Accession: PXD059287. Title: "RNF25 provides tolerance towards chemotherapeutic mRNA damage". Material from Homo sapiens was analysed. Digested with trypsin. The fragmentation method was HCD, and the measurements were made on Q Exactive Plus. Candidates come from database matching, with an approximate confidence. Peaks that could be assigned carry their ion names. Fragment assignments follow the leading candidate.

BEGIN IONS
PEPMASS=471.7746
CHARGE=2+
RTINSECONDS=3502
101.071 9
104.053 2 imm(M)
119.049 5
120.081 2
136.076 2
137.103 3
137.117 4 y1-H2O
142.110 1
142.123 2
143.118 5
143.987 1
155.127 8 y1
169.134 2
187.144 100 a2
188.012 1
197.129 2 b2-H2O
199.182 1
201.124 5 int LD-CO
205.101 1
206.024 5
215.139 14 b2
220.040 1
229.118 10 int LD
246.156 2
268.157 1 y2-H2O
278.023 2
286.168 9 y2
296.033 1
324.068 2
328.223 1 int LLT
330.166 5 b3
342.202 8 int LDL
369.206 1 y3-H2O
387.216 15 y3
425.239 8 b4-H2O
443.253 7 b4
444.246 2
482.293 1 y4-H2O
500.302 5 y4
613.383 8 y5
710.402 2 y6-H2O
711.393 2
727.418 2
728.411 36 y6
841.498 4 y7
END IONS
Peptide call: TLDLLTMK[Label:13C(6)15N(2)]
Confidence in the match: very strong
Mods: a heavy SILAC label on K8
Calculated monoisotopic mass: 941.5347 Da
Precursor error: -0.1 ppm
Explained intensity: 83%
Bonds covered: 7 of 7
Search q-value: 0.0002
From protein: Septin-10 (SEPTIN10, Q9P0V9)
Position in protein: 188-195
Organism: Homo sapiens
Measured neutral mass: 941.535 Da
Order not shown by the fragments: none